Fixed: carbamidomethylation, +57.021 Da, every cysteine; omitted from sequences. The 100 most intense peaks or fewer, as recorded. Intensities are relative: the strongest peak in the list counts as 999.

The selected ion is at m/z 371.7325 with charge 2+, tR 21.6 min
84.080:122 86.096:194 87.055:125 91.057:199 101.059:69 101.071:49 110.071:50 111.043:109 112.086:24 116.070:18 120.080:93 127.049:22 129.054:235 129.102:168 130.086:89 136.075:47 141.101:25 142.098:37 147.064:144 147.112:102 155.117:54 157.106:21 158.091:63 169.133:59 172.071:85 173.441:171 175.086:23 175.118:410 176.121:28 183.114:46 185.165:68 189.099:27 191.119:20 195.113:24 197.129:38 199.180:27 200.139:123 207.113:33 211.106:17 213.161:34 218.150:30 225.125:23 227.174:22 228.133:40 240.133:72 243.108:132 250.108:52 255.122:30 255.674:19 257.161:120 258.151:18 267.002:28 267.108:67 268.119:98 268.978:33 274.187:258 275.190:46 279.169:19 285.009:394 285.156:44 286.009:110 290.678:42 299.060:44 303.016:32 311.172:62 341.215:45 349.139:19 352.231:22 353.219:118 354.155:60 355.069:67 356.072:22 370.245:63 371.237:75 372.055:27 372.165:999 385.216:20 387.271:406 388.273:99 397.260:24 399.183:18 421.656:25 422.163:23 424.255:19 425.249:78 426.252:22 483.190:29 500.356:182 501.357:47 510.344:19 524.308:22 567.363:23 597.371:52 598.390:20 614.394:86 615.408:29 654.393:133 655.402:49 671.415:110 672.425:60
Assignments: 175.12: y1; 274.19: y2; 387.27: y3; 500.36: y4; 614.39: y5; 671.42: y6; 243.11: b3; 158.09: y1-NH3; 257.16: y2-NH3; 597.37: y5-NH3; 654.39: y6-NH3; 101.07: a2; 285.16: internal GNI; 341.22: internal NII; 86.10: L/I immonium; 87.06: N immonium; 112.09: R-NH3 immonium; 176.12: y1 iso1; 275.19: y2 iso1; 388.27: y3 iso1; 501.36: y4 iso1; 655.40: y6-NH3 iso1
Proposed peptide: AGNIIVR
P(correct): 99%
Close rivals: none found
Modified residues: none
Error: +1.0 ppm
Bond coverage: 6 of 6
Protein match: Large ribosomal subunit protein bL27 (rpmA, Q8REI3)
Residues whose order the peaks leave open: none

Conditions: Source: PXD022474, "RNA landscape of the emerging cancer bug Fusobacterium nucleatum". Source organism: Fusobacterium nucleatum subsp. nucleatum ATCC 23726. The sample: strain: ATCC 23726. The peptides come from proteins digested with trypsin. Instrument: Orbitrap Fusion, HCD.